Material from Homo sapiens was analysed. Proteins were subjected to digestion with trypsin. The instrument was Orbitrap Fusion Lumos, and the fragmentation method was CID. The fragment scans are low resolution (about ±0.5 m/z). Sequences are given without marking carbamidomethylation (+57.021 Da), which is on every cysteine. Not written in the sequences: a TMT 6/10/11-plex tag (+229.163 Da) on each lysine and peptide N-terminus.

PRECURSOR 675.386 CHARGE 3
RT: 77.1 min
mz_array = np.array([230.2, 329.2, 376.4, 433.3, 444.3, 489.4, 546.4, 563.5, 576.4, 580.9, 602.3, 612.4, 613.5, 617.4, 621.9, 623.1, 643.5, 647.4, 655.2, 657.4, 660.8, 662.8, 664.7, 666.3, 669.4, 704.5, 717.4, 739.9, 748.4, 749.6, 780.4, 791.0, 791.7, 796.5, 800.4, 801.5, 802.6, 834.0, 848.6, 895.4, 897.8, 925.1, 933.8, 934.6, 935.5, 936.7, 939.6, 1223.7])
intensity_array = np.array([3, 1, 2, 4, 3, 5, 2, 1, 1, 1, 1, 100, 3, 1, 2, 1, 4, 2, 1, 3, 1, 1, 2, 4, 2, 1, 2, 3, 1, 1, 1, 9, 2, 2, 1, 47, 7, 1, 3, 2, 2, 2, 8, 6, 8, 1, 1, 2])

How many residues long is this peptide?
It has 12 residues.

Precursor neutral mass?
The neutral mass is 2023.136 Da, from (m/z − 1.00728) × 3.

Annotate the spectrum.
612.4	b6++
801.5	y6
791.0	y10++
802.6	y6 iso1
433.3	y2
444.3	b2
848.6	y11++
739.9	b9++
669.4	parent-H2O+++
546.4	y3
796.5	b10++
717.4	y9++
1223.7	b6

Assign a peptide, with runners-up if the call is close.
- VDFCKDPSAIGK (almost certain)

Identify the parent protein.
Caspase-6 (CASP6, P55212), residues 261 to 272.